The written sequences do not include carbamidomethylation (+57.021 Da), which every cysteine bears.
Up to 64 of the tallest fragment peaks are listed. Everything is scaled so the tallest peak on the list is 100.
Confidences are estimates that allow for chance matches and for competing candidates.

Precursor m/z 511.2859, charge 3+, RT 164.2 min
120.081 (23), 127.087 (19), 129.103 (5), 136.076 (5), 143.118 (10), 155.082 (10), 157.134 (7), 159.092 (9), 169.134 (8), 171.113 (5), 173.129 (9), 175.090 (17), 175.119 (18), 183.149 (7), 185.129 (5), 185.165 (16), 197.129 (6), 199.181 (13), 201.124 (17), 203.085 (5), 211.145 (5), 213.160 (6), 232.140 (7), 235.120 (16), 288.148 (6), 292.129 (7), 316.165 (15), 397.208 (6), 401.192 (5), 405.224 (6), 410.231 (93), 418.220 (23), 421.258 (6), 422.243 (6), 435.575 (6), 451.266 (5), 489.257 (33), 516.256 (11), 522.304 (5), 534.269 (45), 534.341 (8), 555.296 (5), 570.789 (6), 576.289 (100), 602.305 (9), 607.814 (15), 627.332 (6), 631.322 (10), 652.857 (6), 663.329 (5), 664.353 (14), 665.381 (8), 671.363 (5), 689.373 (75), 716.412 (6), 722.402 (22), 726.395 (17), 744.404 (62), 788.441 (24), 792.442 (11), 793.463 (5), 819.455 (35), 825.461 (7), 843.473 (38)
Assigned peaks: 175.12 is y(1), 232.14 is y(2), 418.22 is y(3), 489.26 is y(4), 576.29 is y(5), 689.37 is y(6), 788.44 is y(7), 451.27 is y(8)++, 235.12 is b(2), 405.22 is b(4), 534.27 is b(5), 631.32 is b(6), 316.17 is b(6)++, 744.40 is b(7), 843.47 is b(8), 422.24 is b(8)++, 522.30 is b(10)++, 401.19 is y(3)-NH3, 671.36 is y(6)-H2O, 288.15 is b(3)-H2O, 516.26 is b(5)-H2O, 726.40 is b(7)-H2O, 825.46 is b(8)-H2O, 716.41 is a(7), 143.12 is int(AV-CO), 171.11 is int(AV), 173.13 is int(LS-CO), 183.15 is int(PL-CO), 185.17 is int(LV-CO), 201.12 is int(LS), 211.15 is int(PL), 213.16 is int(LV), 397.21 is int(PAVE), 159.09 is imm(W)
Plausible peptides:
1. HPAVEPLVLSAWGR | 99%
Observed mass: 1530.836 Da
Residues the ladder does not order: H1-P2, A3-V4

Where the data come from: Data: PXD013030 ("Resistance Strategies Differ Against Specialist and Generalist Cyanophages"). The sample: organism: Synechococcus; treatment: cyanophage infection. Proteins were cut into peptides with trypsin. Acquisition: HCD on Q Exactive.